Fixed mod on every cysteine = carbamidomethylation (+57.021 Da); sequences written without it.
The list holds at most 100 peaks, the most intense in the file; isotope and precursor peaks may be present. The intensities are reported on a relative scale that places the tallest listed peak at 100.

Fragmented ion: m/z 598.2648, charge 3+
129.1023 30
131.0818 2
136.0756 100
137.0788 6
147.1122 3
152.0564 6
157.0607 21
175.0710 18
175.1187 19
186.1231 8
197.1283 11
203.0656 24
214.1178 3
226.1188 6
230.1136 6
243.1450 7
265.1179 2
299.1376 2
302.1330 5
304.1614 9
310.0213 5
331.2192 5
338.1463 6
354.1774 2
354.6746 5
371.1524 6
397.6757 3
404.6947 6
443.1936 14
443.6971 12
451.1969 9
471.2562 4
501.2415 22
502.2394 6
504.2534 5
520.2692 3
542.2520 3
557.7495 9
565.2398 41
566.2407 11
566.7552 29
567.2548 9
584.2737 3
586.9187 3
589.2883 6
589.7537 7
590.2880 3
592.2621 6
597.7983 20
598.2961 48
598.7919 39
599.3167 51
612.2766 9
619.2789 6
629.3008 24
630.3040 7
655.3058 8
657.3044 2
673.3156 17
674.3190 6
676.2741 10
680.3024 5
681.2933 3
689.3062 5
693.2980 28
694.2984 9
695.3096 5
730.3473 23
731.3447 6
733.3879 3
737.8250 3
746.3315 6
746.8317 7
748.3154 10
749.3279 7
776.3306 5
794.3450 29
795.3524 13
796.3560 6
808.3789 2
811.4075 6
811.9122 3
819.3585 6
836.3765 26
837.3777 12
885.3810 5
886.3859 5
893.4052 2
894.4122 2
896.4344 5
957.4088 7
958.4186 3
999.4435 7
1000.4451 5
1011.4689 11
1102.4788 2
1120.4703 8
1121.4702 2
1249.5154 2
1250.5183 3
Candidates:
  SDVNKEYYTQNM[Oxidation]ER (99%)
Mods: oxidation on M12
Elemental formula: C74H113N21O29S
Explained intensity: 57%
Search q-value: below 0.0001
Source protein: Pre-mRNA-splicing factor RBM22 (RBM22, Q9NW64)
Neutral mass: 1791.773 Da
Order not fixed by the main ion series: S1-D2
Labelled peaks:
Y immonium: 136.08
y4+: 565.24
y6+: 794.35
y5+: 693.30
b7+: 836.38
b2+: 203.07
y5-CH4SO+: 629.30
y6-CH4SO+: 730.35
y4-CH4SO+: 501.24
y1+: 175.12
a2+: 175.07
b6+: 673.32
y6+ 13C: 795.35
b7+ 13C: 837.38
y4+ 13C: 566.24
y5-NH3+: 676.27
y5+ 13C: 694.30
y2+: 304.16
y3+: 451.20
internal-VN-CO: 186.12
b6-H2O+: 655.31
y8+: 1120.47
y5-CH4SO+ 13C: 630.30
internal-NK: 243.15
y7+: 957.41
b8+: 999.44
y11++ 13C: 746.83
y5-H2O++: 338.15
y6-CH4SO+ 13C: 731.34
parent-H2O+++: 592.26
internal-TQ: 230.11
y11++: 746.33
y6+ 13C2: 796.36
b7-NH3+: 819.36
b6+ 13C: 674.32
Y immonium 13C: 137.08
b3+: 302.13
y10++: 689.31
y10-H2O++: 680.30
y6-H2O+: 776.33
b8+ 13C: 1000.45
internal-VNKE: 471.26
y7+ 13C: 958.42
y9+ 13C: 1250.52
internal-KEYY: 584.27
y6++: 397.68
internal-VN: 214.12
y10-CH4SO++: 657.30
y7-CH4SO+: 893.41
a7+: 808.38
internal-YT: 265.12
y9+: 1249.52
y8+ 13C: 1121.47
y7-CH4SO+ 13C: 894.41

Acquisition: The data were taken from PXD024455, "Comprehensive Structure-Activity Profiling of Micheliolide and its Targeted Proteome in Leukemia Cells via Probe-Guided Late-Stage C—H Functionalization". The material is from Homo sapiens. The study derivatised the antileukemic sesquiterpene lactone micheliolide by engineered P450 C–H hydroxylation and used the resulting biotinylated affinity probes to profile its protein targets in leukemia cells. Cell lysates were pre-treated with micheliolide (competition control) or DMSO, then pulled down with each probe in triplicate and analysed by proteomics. Experimental condition: strain: M9-ENL1; material: cell lysate; extract: neutravidin pull-down with biotinylated micheliolide probe. Proteins were cut into peptides with trypsin. The spectra come from Q Exactive Plus, and fragmentation was by HCD.